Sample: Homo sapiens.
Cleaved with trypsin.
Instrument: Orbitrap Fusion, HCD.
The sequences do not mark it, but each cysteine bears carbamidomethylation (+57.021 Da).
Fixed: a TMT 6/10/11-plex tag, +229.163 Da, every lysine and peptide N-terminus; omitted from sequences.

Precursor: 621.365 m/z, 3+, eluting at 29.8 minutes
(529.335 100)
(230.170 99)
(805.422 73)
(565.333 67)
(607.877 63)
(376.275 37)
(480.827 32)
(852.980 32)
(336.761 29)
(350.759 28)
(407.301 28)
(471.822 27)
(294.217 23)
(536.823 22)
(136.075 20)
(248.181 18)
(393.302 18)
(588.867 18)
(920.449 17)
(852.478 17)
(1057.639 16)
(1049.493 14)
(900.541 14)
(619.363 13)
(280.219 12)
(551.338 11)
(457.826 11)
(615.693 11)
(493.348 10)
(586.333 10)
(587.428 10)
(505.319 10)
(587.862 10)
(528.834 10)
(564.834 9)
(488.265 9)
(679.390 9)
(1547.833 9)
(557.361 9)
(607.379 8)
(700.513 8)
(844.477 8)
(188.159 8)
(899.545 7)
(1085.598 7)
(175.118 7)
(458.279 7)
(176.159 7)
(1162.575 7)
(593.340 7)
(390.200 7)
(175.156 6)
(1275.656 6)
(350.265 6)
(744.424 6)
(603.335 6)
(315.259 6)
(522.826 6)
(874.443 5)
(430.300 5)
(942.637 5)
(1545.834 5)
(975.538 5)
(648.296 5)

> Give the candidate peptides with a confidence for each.
KIIEN(deam)GENEK (high)

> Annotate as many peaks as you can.
* 376.275 = y1
* 505.319 = y2
* 619.363 = y3
* 805.422 = y5
* 920.449 = y6
* 1049.493 = y7
* 1162.575 = y8
* 1275.656 = y9
* 587.428 = b1
* 294.217 = b1++
* 700.513 = b2
* 350.759 = b2++
* 407.301 = b3++
* 942.637 = b4
* 471.822 = b4++
* 529.335 = b5++
* 679.390 = b8++
* 615.693 = parent-NH3+++
* 230.170 = whole tag

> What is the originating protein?
Oligoribonuclease, mitochondrial (REXO2, Q9Y3B8), residues 225 to 234.

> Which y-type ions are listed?
y1, y2, y3, y5, y6, y7, y8 and y9.

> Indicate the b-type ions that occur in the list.
b1, b2, b3, b4, b5 and b8.